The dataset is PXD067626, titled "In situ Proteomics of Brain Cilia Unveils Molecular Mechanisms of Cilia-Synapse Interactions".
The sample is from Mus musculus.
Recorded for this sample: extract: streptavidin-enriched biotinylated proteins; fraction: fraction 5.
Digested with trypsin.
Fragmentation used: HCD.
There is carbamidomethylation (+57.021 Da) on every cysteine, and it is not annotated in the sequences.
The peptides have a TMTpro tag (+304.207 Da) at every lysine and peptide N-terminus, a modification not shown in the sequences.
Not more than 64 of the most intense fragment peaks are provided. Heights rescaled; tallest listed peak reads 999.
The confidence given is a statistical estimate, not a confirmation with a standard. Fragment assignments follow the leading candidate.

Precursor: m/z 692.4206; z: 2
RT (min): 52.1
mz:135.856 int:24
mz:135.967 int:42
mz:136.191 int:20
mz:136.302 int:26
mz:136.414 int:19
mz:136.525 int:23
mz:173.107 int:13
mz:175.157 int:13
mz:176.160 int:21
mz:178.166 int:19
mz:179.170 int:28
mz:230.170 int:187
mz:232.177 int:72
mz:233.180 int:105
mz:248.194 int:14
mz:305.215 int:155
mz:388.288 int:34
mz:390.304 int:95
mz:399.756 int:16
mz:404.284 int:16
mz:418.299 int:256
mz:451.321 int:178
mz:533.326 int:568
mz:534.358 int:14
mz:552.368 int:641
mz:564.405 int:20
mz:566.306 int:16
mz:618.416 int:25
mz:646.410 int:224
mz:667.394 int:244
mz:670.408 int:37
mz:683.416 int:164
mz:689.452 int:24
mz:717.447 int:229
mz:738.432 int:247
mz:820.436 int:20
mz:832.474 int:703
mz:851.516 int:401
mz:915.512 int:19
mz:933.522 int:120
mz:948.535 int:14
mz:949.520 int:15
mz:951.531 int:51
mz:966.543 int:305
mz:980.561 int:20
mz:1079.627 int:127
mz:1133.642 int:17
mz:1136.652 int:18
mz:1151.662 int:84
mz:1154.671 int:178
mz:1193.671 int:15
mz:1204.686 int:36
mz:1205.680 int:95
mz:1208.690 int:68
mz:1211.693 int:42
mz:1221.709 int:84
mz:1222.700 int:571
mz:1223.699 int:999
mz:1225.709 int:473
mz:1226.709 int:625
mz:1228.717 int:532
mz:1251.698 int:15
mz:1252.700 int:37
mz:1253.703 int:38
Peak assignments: 451.321 = y1 +K, 552.368 = y2 +T, 667.394 = y3 +D, 738.432 = y4 +A, 851.516 = y5 +L, 966.543 = y6 +D, 418.299 = b1 +L, 533.326 = b2 +D, 646.410 = b3 +L, 717.447 = b4 +A, 832.474 = b5 +D, 933.522 = b6 +T, 534.358 = y2-H2O, 948.535 = y6-H2O, 949.520 = y6-NH3, 915.512 = b6-H2O, 390.304 = a1, 618.416 = a3, 689.452 = a4, 683.416 = parent-H2O 2+, 305.215 = tag ion
Peptide matches:
#1 LDLADTK (confidence 0.99)
Elemental formula: C49[13C]14H108N10[15N]4O19
Precursor mass error: +0.0 ppm
Bond coverage: 6 of 6
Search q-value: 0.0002
From protein: Retinol dehydrogenase 11 (Rdh11, Q9QYF1)
Protein positions: 96-102
Taxon: Mus musculus
Observed mass: 1382.827 Da
Order not fixed by the main ion series: none